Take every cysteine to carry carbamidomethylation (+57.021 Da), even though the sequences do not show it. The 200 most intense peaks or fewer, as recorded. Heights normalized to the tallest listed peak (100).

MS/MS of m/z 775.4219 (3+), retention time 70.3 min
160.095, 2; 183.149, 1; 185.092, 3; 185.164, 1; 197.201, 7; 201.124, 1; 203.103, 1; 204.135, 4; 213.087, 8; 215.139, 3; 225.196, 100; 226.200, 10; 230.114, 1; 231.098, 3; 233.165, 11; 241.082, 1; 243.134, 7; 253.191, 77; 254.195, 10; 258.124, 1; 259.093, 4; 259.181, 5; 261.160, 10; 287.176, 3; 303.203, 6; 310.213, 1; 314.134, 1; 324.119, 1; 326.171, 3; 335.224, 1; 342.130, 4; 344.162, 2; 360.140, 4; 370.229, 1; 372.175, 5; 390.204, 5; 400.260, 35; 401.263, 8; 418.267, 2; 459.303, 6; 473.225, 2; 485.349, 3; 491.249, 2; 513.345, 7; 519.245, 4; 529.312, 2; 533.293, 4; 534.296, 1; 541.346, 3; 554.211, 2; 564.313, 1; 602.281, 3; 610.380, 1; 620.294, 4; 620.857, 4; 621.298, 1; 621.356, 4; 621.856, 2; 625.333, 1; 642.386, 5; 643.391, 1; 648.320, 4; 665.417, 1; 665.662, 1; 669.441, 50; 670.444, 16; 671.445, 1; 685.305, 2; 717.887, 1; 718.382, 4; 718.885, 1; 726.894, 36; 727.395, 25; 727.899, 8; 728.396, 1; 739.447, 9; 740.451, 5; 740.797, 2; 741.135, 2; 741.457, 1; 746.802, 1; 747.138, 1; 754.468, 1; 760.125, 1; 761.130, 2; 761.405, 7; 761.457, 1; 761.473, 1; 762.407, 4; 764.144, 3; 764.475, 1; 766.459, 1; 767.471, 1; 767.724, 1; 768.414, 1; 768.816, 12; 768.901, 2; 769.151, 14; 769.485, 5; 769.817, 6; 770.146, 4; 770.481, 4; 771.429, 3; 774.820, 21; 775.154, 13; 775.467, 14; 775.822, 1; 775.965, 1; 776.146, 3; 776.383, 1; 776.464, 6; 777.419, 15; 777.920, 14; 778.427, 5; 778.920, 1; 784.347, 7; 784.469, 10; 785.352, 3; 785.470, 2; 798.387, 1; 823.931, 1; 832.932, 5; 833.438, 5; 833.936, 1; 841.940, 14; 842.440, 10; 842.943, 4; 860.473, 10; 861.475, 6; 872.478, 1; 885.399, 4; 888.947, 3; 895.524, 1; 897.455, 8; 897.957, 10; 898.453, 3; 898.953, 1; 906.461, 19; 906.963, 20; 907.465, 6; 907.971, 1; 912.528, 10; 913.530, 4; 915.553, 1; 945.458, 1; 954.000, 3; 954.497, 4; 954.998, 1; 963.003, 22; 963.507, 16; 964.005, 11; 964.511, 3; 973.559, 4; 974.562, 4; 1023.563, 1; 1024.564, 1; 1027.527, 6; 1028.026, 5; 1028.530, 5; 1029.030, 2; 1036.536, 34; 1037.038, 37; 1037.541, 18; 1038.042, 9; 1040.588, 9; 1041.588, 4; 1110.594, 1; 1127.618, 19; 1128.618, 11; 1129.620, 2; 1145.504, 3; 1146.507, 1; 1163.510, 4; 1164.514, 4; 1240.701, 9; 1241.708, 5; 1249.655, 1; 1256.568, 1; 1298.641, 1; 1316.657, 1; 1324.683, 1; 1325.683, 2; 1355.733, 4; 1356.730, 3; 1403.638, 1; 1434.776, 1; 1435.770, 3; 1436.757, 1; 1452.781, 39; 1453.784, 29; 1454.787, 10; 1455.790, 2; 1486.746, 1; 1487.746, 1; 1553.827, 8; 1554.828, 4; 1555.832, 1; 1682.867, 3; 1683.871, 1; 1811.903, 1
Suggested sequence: [Delta:H(2)C(2)]-ILFLEETPDLSQQDPIRVGK - fairly confident
Mods: an acetaldehyde adduct on the N-terminus
Calculated mass: 2323.2424 Da
Intensity explained: 78%
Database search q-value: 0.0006
From protein: Bacterial ferritin (bfrA, P24602)
Measured neutral mass: 2323.244 Da
Order taken from the database: I1-L2, P15-I16, G19-K20
Labelled peaks: 185.092 (int. PD-CO); 201.124 (int. LS); 203.103 (int. ET-CO); 204.135 (y2); 213.087 (int. PD); 215.139 (int. LE-CO); 225.196 (a2); 226.200 (a2 iso1); 231.098 (int. ET); 233.165 (int. LF-CO); 241.082 (int. EE-H2O); 243.134 (int. LE); 253.191 (b2); 254.195 (b2 iso1); 259.093 (int. EE); 261.160 (int. LF); 303.203 (y3); 314.134 (int. TPD); 326.171 (int. PDL); 335.224 (y6^2+); 342.130 (int. EET-H2O); 360.140 (int. EET); 372.175 (int. LEE); 390.204 (int. FLE); 400.260 (b3); 401.263 (b3 iso1); 459.303 (y4); 473.225 (int. LEET); 485.349 (a4); 513.345 (b4); 519.245 (int. FLEE); 564.313 (y10^2+); 620.857 (y11^2+); 621.356 (y11^2+ iso1); 621.856 (y11^2+ iso2); 642.386 (b5); 643.391 (b5 iso1); 669.441 (y6); 670.444 (y6 iso1); 671.445 (y6 iso2); 717.887 (y13-H2O^2+); 718.382 (y13-NH3^2+); 718.885 (y13-NH3^2+ iso1); 726.894 (y13^2+); 727.395 (y13^2+ iso1); 727.899 (y13^2+ iso2); 728.396 (y13^2+ iso3); 766.459 (y7-H2O); 768.414 (y14-H2O^2+); 768.901 (y14-NH3^2+); 771.429 (b6); 777.419 (y14^2+); 777.920 (y14^2+ iso1); 778.427 (y14^2+ iso2); 784.469 (y7); 785.470 (y7 iso1); 832.932 (y15-H2O^2+); 833.438 (y15-H2O^2+ iso1); 833.936 (y15-H2O^2+ iso2); 841.940 (y15^2+); 842.440 (y15^2+ iso1); 842.943 (y15^2+ iso2); 872.478 (b7); 897.455 (y16-H2O^2+); 897.957 (y16-H2O^2+ iso1); 898.453 (y16-H2O^2+ iso2); 898.953 (y16-H2O^2+ iso3); 906.461 (y16^2+); 906.963 (y16^2+ iso1); 907.465 (y16^2+ iso2); 907.971 (y16^2+ iso3); 912.528 (y8); 913.530 (y8 iso1); 954.000 (y17-H2O^2+); 954.497 (y17-H2O^2+ iso1); 954.998 (y17-H2O^2+ iso2); 963.003 (y17^2+); 963.507 (y17^2+ iso1); 964.005 (y17^2+ iso2); 964.511 (y17^2+ iso3); 1023.563 (y9-NH3); 1024.564 (y9-NH3 iso1); 1027.527 (y18-H2O^2+); 1028.026 (y18-H2O^2+ iso1); 1028.530 (y18-H2O^2+ iso2); 1029.030 (y18-H2O^2+ iso3); 1036.536 (y18^2+); 1037.038 (y18^2+ iso1); 1037.541 (y18^2+ iso2); 1038.042 (y18^2+ iso3); 1040.588 (y9); 1041.588 (y9 iso1); 1110.594 (y10-NH3); 1127.618 (y10); 1128.618 (y10 iso1); 1129.620 (y10 iso2); 1240.701 (y11); 1241.708 (y11 iso1); 1355.733 (y12); 1356.730 (y12 iso1); 1434.776 (y13-H2O); 1452.781 (y13); 1453.784 (y13 iso1); 1454.787 (y13 iso2); 1455.790 (y13 iso3); 1553.827 (y14); 1554.828 (y14 iso1); 1555.832 (y14 iso2); 1682.867 (y15); 1683.871 (y15 iso1); 1811.903 (y16)

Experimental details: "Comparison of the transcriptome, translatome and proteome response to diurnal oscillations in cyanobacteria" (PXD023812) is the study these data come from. Organism: Synechocystis sp. PCC 6803 substr. GT-I. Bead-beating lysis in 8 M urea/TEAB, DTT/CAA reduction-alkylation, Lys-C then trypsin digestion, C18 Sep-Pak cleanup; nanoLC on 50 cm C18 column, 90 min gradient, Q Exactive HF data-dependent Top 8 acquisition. Sample details: strain: PCC 6803 substrain GT-I; material: cells; medium: BG-11; setting: turbidostat photobioreactor, artificial day-night light regime, 7% CO2. Peptides were generated by digestion with trypsin. Mass spectrometer: Q Exactive HF. Fragmentation method: HCD.